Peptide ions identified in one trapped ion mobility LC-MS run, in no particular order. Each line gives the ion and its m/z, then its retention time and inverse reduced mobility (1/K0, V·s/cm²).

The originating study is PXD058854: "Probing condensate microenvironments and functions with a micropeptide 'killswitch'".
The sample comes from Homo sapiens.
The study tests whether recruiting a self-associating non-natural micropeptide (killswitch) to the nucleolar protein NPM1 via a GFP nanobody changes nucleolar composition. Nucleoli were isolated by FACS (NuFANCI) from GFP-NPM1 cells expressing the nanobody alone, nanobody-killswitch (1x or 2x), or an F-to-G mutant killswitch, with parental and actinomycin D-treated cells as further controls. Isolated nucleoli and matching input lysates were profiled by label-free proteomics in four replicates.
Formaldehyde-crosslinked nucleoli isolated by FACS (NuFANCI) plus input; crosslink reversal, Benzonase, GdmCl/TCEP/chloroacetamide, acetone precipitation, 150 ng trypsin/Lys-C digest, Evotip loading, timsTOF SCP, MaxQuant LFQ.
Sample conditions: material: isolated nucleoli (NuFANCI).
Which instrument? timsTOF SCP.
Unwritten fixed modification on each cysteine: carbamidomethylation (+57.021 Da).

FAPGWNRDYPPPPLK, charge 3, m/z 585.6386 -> 1/K0 0.813, RT 34.5 min
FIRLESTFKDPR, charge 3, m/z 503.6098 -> 1/K0 0.833, RT 29.2 min
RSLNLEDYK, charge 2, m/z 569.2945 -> 1/K0 0.886, RT 20.9 min
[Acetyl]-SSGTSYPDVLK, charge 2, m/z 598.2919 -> 1/K0 0.881, RT 26.4 min
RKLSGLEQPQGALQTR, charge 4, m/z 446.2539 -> 1/K0 0.771, RT 19.7 min
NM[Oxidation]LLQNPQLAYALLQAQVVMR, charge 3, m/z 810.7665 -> 1/K0 1.076, RT 60.9 min
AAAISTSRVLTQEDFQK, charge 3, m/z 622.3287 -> 1/K0 0.866, RT 29.2 min
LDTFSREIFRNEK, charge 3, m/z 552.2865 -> 1/K0 0.840, RT 29.0 min
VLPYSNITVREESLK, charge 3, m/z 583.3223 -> 1/K0 0.838, RT 33.3 min
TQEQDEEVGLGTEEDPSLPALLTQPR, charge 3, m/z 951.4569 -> 1/K0 1.110, RT 48.4 min
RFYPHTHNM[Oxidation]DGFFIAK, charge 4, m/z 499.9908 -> 1/K0 0.838, RT 25.7 min
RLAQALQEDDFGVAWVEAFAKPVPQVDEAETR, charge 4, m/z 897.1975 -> 1/K0 1.042, RT 56.7 min
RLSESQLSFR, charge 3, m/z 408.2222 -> 1/K0 0.732, RT 23.6 min
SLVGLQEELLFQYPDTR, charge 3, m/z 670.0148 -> 1/K0 0.932, RT 54.0 min
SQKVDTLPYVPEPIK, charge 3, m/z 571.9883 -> 1/K0 0.833, RT 36.8 min
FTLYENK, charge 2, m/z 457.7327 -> 1/K0 0.794, RT 24.3 min
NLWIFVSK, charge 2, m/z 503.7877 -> 1/K0 0.827, RT 47.6 min
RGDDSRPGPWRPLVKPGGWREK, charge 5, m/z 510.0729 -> 1/K0 0.854, RT 25.0 min
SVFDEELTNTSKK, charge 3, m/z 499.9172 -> 1/K0 0.783, RT 26.0 min
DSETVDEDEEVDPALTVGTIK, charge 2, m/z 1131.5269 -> 1/K0 1.232, RT 39.6 min
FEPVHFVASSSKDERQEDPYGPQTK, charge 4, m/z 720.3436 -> 1/K0 0.945, RT 27.3 min
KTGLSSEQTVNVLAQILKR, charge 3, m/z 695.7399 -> 1/K0 0.962, RT 46.8 min
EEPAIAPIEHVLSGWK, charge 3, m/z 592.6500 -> 1/K0 0.855, RT 51.5 min
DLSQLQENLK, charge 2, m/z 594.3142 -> 1/K0 0.896, RT 31.6 min
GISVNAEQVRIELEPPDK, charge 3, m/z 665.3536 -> 1/K0 0.889, RT 39.8 min
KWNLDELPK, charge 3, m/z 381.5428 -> 1/K0 0.672, RT 32.0 min
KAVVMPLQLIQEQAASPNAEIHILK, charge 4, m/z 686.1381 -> 1/K0 0.937, RT 50.8 min
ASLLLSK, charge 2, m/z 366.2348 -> 1/K0 0.712, RT 28.1 min
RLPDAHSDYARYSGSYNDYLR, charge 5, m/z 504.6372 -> 1/K0 0.832, RT 28.9 min
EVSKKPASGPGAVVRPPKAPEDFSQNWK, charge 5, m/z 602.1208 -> 1/K0 0.923, RT 28.6 min
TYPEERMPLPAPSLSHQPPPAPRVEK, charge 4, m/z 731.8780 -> 1/K0 0.932, RT 32.9 min
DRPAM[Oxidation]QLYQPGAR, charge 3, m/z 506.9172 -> 1/K0 0.771, RT 17.5 min
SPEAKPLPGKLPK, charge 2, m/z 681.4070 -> 1/K0 0.994, RT 17.1 min
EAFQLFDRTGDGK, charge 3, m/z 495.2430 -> 1/K0 0.768, RT 33.0 min
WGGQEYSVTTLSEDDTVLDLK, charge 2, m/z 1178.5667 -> 1/K0 1.269, RT 48.4 min
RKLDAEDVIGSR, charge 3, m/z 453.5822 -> 1/K0 0.757, RT 20.3 min
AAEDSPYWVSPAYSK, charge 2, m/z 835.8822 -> 1/K0 1.043, RT 33.1 min
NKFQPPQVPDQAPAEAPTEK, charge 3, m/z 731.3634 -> 1/K0 0.875, RT 27.8 min
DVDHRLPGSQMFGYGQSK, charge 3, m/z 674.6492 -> 1/K0 0.856, RT 31.2 min
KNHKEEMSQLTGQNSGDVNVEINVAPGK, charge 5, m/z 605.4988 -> 1/K0 0.878, RT 28.8 min
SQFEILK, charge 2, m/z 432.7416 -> 1/K0 0.803, RT 30.5 min